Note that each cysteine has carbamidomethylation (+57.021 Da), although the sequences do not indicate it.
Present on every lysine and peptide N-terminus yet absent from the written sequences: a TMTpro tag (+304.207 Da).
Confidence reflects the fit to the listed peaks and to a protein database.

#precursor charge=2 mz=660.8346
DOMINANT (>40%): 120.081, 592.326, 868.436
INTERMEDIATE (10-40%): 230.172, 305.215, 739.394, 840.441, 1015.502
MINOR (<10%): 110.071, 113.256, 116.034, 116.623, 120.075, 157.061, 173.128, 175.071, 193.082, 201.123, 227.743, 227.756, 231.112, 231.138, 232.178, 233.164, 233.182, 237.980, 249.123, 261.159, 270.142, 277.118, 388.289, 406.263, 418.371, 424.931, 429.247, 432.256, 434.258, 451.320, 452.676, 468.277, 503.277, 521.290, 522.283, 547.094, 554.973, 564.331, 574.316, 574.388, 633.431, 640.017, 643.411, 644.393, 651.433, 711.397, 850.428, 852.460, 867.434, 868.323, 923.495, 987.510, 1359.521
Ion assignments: y2+ at 193.082, b1+ at 434.258, b2+ at 521.290, b3+ at 592.326, b4+ at 739.394, b5+ at 868.436, b6+ at 1015.502, y2-H2O+ at 175.071, b2-H2O+ at 503.277, b3-H2O+ at 574.316, b5-H2O+ at 850.428, a1+ at 406.263, a3+ at 564.331, a4+ at 711.397, a5+ at 840.441, a6+ at 987.510, internal LS-CO at 173.128, internal LS at 201.123, internal FL-CO at 233.164, internal FE-CO at 249.123, internal FL at 261.159, internal FE at 277.118, F immonium at 120.081, whole tag at 305.215
Top hit: ESAFEFLSS
Match probability: 99%
Modifications: only the fixed ones
Monoisotopic mass: 1319.6570 Da
Intensity explained: 81%
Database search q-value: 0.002
Protein match: Malate dehydrogenase, cytoplasmic (MDH1, P40925)
Residues: 325-333
Organism: Homo sapiens
Observed mass: 1319.655 Da
Peptide ends: one end was not made by the enzyme

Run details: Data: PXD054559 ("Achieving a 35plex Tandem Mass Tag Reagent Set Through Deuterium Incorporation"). The biological source of the sample is Homo sapiens. Digestion: trypsin. Fragmented using HCD.